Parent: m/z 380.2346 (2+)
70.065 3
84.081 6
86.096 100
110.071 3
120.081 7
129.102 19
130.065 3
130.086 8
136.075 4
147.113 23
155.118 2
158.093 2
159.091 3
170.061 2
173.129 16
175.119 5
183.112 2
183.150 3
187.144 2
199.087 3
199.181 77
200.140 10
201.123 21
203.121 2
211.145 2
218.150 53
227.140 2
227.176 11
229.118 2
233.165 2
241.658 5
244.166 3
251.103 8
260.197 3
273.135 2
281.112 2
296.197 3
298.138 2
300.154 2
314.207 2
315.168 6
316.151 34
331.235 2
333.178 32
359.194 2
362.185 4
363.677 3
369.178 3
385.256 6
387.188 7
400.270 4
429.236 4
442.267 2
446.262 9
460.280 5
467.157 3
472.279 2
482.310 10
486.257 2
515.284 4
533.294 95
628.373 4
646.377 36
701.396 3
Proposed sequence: IISLDAK (90%)
Monoisotopic mass: 758.4538 Da | Error: +1.1 ppm | Explained intensity: 80% | Measured neutral mass: 758.455 Da
Identified fragments: 86.096 [L/I immonium] | 533.294 [y5] | 199.181 [a2] | 218.150 [y2] | 646.377 [y6] | 316.151 [y3-NH3] | 333.178 [y3] | 147.113 [y1] | 201.123 [y2-NH3] | 129.102 [y1-H2O] | 227.176 [b2] | 200.140 [y2-H2O] | 446.262 [y4] | 130.086 [y1-NH3] | 387.188 [internal SLDA] | 84.081 [K-NH3 immonium] | 315.168 [y3-H2O] | 515.284 [y5-H2O] | 429.236 [y4-NH3] | 628.373 [y6-H2O] | 296.197 [b3-H2O] | 229.118 [internal LD] | 300.154 [internal LDA] | 314.207 [b3]

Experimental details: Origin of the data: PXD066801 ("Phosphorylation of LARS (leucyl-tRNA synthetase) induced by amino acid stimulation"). Sample origin: Homo sapiens. Experimental condition: strain: HEK293T; material: cells; genotype: overexpression of FLAG-tagged LARS; extract: anti-FLAG affinity purification, in-gel digest of LARS band. Protease for the digest: trypsin. Instrument of acquisition: Orbitrap Eclipse.